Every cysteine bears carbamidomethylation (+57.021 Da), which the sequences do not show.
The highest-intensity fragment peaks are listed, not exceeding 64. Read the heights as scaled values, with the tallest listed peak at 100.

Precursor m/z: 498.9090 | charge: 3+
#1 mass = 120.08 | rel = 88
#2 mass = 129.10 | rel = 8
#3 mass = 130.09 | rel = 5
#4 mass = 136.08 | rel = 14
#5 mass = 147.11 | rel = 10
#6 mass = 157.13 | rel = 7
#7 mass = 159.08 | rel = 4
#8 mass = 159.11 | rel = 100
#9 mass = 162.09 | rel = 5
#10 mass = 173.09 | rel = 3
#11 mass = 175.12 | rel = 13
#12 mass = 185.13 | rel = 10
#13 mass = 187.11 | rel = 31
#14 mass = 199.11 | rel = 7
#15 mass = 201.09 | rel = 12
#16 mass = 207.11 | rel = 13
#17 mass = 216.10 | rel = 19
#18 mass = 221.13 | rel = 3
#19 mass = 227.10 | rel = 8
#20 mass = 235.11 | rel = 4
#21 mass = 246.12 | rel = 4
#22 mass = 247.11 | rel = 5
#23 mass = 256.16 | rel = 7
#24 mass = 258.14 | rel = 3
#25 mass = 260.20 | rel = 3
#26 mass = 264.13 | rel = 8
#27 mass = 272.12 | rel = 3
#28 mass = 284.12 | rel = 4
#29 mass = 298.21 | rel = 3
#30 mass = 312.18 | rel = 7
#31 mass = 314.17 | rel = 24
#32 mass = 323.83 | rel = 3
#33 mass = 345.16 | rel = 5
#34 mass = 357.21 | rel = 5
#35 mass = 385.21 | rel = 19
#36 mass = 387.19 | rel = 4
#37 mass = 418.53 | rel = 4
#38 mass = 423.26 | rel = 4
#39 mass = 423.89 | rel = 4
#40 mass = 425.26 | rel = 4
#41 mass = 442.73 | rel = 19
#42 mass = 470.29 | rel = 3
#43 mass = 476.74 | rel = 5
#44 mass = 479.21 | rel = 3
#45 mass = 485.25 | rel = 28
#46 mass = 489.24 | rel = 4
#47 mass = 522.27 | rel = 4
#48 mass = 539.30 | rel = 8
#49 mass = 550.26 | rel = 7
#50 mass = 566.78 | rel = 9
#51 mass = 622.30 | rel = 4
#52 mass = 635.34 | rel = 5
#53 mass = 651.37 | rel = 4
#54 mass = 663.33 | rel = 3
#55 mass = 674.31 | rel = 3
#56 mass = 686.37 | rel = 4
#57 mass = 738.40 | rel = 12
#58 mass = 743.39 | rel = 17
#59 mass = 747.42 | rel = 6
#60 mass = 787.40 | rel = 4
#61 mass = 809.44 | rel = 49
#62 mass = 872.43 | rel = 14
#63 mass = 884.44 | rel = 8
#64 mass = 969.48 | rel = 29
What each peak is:
m/z 120.08: F immonium
m/z 136.08: Y immonium
m/z 175.12: y1
m/z 207.11: a2
m/z 235.11: b2
m/z 284.12: int PEG
m/z 312.18: y2
m/z 345.16: b3-18
m/z 425.26: y3
m/z 476.74: y8-17^2
m/z 485.25: y8^2
m/z 539.30: y4
m/z 566.78: y9^2
m/z 622.30: y10-17^2
m/z 686.37: y5
m/z 743.39: y6
m/z 872.43: y7
m/z 969.48: y8
Best match: FSQYPEGFNLHR, probability 99%
Mods: none
Mass error: +0.0 ppm
Matched intensity: 37%
Source protein: 2-oxoglutarate dehydrogenase, mitochondrial (ogdh-1, O61199)
Species: Caenorhabditis elegans

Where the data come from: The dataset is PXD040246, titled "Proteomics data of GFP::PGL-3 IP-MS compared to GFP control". Sampled organism(s): Caenorhabditis elegans. Recorded for this sample: material: embryos; treatment: heat stress (26 °C); extract: GFP-Trap immunoprecipitation. Proteins were subjected to digestion with trypsin. Instrument: Orbitrap Exploris 480, HCD.